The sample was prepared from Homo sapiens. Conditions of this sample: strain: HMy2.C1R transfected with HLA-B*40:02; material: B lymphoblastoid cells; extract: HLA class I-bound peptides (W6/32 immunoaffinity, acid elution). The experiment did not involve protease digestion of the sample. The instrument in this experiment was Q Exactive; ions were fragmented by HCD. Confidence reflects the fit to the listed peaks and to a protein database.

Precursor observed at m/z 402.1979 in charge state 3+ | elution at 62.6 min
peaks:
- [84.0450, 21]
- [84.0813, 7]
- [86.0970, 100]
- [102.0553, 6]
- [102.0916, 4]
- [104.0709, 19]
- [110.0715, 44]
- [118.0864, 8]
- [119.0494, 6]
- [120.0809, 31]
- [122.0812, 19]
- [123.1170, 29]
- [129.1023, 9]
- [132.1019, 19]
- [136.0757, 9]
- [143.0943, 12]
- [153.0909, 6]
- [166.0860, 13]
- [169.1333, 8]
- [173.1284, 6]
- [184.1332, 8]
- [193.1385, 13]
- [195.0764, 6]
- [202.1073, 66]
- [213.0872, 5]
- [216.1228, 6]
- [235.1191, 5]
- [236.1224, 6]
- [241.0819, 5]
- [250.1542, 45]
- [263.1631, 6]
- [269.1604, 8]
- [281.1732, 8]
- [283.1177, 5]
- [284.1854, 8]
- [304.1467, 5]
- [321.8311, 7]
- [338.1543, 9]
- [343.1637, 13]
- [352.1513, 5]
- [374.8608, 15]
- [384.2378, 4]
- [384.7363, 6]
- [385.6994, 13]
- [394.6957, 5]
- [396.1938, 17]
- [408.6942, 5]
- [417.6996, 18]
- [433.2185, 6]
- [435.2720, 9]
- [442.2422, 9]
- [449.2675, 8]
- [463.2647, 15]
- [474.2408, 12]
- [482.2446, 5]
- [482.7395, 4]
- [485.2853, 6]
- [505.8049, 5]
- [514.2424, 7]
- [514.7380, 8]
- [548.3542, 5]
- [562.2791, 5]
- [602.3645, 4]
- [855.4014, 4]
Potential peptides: {"QEIRDM(ox)FHL": "98%"}
PTMs: oxidation on M6
Explained intensity: 38%
Bonds covered: 4 of 8
From protein: Uridine-cytidine kinase 1 (UCK1, Q9HA47)
Measured neutral mass: 1203.572 Da
Residues the ladder does not order: Q1-E2, R4-F7
Annotated peaks: 132.1019 [y1], 269.1604 [y2], 417.6996 [y6++], 474.2408 [y7++], 385.6994 [y6-CH4SO++], 408.6942 [y6-H2O++], 442.2422 [y7-CH4SO++], 241.0819 [b2-NH3], 396.1938 [prec-H2O+++], 84.0450 [E-H2O immonium], 86.0970 [L/I immonium], 102.0553 [E immonium], 110.0715 [H immonium], 120.0809 [F immonium]